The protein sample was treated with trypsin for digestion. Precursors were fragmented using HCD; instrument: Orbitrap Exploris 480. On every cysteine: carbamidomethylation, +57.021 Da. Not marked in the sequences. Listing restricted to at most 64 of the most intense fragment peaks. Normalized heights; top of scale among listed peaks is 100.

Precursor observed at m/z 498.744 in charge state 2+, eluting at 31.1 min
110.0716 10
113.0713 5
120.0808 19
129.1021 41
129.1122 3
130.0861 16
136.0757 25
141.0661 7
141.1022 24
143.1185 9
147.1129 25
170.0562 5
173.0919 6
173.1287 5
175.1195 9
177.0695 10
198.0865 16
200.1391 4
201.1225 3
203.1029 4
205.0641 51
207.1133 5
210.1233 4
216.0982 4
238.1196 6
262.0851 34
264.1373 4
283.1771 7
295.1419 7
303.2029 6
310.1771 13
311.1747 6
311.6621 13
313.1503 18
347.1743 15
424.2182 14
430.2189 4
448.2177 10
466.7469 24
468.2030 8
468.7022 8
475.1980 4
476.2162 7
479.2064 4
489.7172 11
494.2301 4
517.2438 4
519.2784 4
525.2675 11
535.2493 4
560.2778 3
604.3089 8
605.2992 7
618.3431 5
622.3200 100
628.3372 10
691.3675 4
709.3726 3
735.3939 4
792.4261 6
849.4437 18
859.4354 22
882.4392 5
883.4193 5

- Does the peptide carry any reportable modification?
  Yes. To be listed: oxidation on M1.

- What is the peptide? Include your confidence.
  M[Oxidation]GGIPTNYK
Confidence in the match: very strong

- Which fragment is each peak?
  {"y1 +K": 147.1129, "y2 +Y": 310.1771, "y3 +N": 424.2182, "y4 +T": 525.2675, "y5 +P": 622.3200, "y5(2+)": 311.6621, "y7 +GI": 792.4261, "y8 +G": 849.4437, "b2 +M[Oxidation]G": 205.0641, "b3 +G": 262.0851, "y1-H2O": 129.1021, "y1-NH3": 130.0861, "y5-H2O": 604.3089, "y5-NH3": 605.2992, "b2-CH4SO": 141.0661, "b3-CH4SO": 198.0865, "a2": 177.0695, "p-CH4SO(2+)": 466.7469, "internal TN": 216.0982, "internal PTN-H2O": 295.1419, "internal PTN": 313.1503, "internal PTNY": 476.2162, "imm. Y": 136.0757}

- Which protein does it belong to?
  Succinate dehydrogenase [ubiquinone] flavoprotein subunit, mitochondrial (SDHA, P31040), residues 410 to 418.